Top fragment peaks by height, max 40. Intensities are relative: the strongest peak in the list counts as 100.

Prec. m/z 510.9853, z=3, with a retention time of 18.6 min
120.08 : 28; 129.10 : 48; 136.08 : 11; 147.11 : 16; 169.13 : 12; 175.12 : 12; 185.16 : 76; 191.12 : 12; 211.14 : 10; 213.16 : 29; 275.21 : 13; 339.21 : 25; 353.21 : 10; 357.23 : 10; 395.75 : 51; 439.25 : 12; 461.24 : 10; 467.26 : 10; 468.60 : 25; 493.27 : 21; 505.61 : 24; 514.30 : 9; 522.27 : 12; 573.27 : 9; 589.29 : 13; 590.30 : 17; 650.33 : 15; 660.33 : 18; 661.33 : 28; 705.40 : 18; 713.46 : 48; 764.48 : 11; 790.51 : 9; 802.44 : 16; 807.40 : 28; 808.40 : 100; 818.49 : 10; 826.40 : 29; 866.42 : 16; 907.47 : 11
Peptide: RGTKYVIPIIDKK
Estimated confidence: 90%
Chemical formula: C71H123N19O18
Mass error: +3.1 ppm
Explained intensity: 21%
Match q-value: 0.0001
From protein: Uncharacterized protein (Amuc_1099, B2UR40)
Residues: 263-275
Organism: Akkermansia muciniphila
Neutral mass: 1529.934 Da
Order taken from the database: R1-V6, P8-D11
Peak identities: [(129.10, "y1-H2O+"), (136.08, "Imm-Y"), (147.11, "y1+"), (275.21, "y2+"), (353.21, "b6++"), (357.23, "y6++"), (705.40, "b6+"), (713.46, "y6+"), (818.49, "b7+")]

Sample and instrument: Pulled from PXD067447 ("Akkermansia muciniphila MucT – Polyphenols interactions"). Species: Akkermansia muciniphila ATCC BAA-835. Experimental condition: strain: MucT (ATCC BAA-835); material: cells; medium: basal medium; treatment: vehicle control; time: 12 h. The protein sample was treated with trypsin for digestion. Note that the data were acquired on Orbitrap Exploris 480 with HCD fragmentation.